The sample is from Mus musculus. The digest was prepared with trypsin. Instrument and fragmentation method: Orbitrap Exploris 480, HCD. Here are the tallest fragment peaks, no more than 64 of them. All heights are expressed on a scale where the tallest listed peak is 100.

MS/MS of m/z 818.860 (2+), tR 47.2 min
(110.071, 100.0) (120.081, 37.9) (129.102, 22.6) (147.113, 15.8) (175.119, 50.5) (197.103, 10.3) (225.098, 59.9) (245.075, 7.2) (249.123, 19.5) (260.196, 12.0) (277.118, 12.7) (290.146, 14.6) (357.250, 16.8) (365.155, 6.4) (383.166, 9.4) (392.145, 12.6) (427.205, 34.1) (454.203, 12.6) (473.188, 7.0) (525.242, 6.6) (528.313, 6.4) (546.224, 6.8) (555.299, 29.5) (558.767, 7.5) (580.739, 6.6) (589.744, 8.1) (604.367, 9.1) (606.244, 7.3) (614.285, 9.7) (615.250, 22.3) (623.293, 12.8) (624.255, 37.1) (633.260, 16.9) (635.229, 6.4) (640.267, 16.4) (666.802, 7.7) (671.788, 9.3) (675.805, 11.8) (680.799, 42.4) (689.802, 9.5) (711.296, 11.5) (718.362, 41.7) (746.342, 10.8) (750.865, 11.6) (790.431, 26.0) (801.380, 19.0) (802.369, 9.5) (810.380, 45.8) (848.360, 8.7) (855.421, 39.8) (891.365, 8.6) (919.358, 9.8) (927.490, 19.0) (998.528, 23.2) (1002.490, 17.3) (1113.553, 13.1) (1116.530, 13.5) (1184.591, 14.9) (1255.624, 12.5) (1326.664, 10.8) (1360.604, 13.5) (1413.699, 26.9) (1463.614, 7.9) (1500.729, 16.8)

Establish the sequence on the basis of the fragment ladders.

With a charge of 2+, the precursor at m/z 818.860 amounts to 1635.705 Da as a neutral molecule.

Series: y; read from: C-terminus; start: water plus a proton (19.018):
y1 175.119: +156.101 = R
y2 290.146: +115.027 = D
y3 427.205: +137.059 = H
y4 555.299: +128.094 = K
y5 718.362: +163.063 = Y
y6 855.421: +137.059 = H
y7 1002.490: +147.069 = F
y8 1116.530: +114.040 = N
y10 1360.604: +244.074 = a gap, perhaps D + E, or M(+15.99) + P
End of the y ladder to MH+: 276.11 = a gap, perhaps E + F

b ladder, read from the N-terminal end, beginning with a proton (1.007):
b2 277.118: +276.111 = a gap, perhaps E + F
b3 392.145: +115.027 = D
b5 635.229: +243.084 = a gap, perhaps D + Q, or E + N, or G + W
b7 919.358: +284.129 = a gap, perhaps F + H

Between the cleavages of b 392.145 and y 1116.530, by the precursor mass: 129.05 = E

These steps get as far as {276.111}DENFHYKHDR, leaving the gaps open.

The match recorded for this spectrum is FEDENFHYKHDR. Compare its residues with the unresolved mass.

276.111 Da is FE, whose residues add up to 276.111.
The peptide's calculated mass is 1635.707 Da.

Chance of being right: 0.99
Identified fragments: {"110.071": "immonium H", "120.081": "immonium F", "175.119": "y1", "245.075": "internal-ED", "249.123": "a2", "277.118": "b2", "290.146": "y2", "392.145": "b3", "427.205": "y3", "555.299": "y4", "558.767": "y8^2", "614.285": "y9-H2O^2", "623.293": "y9^2", "635.229": "b5", "680.799": "y10^2", "718.362": "y5", "855.421": "y6", "891.365": "a7", "919.358": "b7", "1002.490": "y7", "1116.530": "y8", "1360.604": "y10"}